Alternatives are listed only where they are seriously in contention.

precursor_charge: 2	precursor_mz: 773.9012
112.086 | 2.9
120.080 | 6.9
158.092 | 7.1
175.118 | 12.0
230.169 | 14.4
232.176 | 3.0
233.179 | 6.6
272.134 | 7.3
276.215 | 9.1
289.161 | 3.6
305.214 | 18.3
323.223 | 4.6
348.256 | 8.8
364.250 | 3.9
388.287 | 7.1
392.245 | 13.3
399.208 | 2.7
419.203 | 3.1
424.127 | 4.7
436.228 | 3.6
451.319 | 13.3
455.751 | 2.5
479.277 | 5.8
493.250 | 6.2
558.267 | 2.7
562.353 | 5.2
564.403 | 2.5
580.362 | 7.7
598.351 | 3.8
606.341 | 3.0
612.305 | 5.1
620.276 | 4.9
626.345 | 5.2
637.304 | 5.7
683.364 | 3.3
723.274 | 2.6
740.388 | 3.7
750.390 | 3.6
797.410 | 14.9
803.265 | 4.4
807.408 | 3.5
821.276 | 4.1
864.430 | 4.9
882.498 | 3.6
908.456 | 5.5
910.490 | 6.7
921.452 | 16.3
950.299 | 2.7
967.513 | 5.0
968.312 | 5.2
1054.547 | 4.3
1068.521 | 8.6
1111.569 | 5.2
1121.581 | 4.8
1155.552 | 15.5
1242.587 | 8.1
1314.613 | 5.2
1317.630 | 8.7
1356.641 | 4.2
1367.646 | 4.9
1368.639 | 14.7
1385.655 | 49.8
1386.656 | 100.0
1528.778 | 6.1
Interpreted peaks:
mz,ion
175.118,y1
289.161,y3
436.228,y4
493.250,y5
637.304,y7
750.390,y8
807.408,y9
864.430,y10
921.452,y11
1068.521,y12
1155.552,y13
392.245,b1
479.277,b2
626.345,b3
683.364,b4
740.388,b5
797.410,b6
910.490,b7
967.513,b8
1054.547,b9
1111.569,b10
158.092,y1-17
272.134,y3-17
419.203,y4-17
620.276,y7-17
364.250,a1
598.351,a3
882.498,a7
112.086,immonium R-17
120.080,immonium F
305.214,whole tag
Assignment: [TMTpro]-SSFGGGLGSGFGGR - 0.99
Theoretical neutral mass: 1545.7860 Da
Intensity explained: 39%
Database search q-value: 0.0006
Precursor neutral mass: 1545.788 Da
Peptide ends: one end was not made by the enzyme

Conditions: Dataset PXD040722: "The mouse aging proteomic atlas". Source organism: Mus musculus. Sample details: strain: C57BL/6J; genotype: wild type; mixed in run: ages 6, 15, 24 and 30 months. The proteins underwent trypsin digestion. MS used: Orbitrap Fusion Lumos.